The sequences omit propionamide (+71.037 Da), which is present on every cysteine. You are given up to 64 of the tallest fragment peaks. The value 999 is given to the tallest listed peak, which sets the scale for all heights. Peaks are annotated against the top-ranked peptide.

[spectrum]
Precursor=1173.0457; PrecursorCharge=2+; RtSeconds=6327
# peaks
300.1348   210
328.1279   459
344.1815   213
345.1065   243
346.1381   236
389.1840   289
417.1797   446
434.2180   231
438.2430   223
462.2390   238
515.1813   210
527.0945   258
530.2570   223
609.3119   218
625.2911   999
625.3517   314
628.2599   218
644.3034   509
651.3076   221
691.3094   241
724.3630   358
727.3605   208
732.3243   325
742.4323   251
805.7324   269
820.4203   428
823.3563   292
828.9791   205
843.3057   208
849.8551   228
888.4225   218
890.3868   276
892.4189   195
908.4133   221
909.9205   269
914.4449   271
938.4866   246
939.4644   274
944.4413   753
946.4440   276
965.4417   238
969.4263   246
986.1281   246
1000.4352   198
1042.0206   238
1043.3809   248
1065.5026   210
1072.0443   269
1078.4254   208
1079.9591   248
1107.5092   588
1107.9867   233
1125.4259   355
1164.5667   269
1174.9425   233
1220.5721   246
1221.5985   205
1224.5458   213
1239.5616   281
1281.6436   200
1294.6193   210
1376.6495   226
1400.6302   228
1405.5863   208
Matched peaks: 625.29 y5, 944.44 y8, 1107.51 y9, 644.30 b7, 328.13 b3-H2O, 417.18 b4, 724.36 y6, 389.18 a4, 1220.57 y10, 346.14 b3, 530.26 b5, 908.41 y17 2+, 1065.50 y20-NH3 2+
Potential peptides:
1. [-17.0265]-QSFAIGGSGSSYIYGYVDATYR (confidence 90%)
Monoisotopic mass: 2344.0648 Da
Mass error: +5.1 ppm
Intensity explained: 31%
Bonds covered: 9 of 21
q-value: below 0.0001
Organism: Homo sapiens
Residues the ladder does not order: Q1-F3, S8-Y12, G15-Y16, D18-R22

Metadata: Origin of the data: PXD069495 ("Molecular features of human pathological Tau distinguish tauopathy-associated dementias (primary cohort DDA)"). Species: Homo sapiens. Recorded for this sample: material: cerebral cortex; clinical group: chronic traumatic encephalopathy; extract: sarkosyl-insoluble fraction. The digest was prepared with trypsin. The instrument used was timsTOF Pro.